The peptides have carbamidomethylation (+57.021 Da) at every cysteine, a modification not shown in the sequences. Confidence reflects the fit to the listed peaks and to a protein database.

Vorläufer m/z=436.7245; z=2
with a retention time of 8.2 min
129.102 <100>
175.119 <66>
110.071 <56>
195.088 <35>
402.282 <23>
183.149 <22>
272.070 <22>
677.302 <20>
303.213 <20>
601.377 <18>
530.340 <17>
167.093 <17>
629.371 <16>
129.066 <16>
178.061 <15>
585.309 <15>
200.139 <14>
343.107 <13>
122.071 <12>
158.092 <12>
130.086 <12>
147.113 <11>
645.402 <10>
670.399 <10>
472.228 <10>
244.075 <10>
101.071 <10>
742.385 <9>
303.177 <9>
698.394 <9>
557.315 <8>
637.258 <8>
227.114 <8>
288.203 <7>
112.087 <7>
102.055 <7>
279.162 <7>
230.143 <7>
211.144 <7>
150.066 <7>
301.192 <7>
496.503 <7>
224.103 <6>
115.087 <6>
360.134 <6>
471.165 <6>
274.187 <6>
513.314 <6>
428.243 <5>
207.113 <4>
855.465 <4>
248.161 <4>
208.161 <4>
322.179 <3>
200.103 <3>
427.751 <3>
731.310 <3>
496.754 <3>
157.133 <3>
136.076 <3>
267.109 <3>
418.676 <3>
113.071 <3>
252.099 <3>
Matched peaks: y1 +R = 175.119 | y2 +K = 303.213 | y3 +V = 402.282 | y4 +Q = 530.340 | y5 +A = 601.377 | y5++ = 301.192 | b2 +[Gln->pyro-Glu]-QC = 272.070 | b3 +A = 343.107 | b4 +Q = 471.165 | y1-NH3 = 158.092 | y4-NH3 = 513.314 | a2 = 244.075 | int. CAQ = 360.134 | Q immonium = 101.071 | R-NH3 immonium = 112.087
Putative peptide: [Gln->pyro-Glu]-QCAQVKR (0.99)
Theoretical neutral mass: 871.4334 Da
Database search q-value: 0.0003
Neutral mass: 871.434 Da
Stretches of unproven order: Q1-C2

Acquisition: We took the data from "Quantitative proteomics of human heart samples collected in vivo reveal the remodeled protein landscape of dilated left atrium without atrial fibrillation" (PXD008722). The biological source of the sample is Homo sapiens. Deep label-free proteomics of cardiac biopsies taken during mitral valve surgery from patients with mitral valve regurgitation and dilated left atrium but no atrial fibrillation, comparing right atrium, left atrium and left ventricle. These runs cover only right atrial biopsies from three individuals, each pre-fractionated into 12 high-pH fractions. Conditions of this sample: material: right atrium biopsy; clinical group: mitral valve regurgitation; fraction: 6. Protease: trypsin. Instrument used: Q Exactive. Fragmentation used: HCD.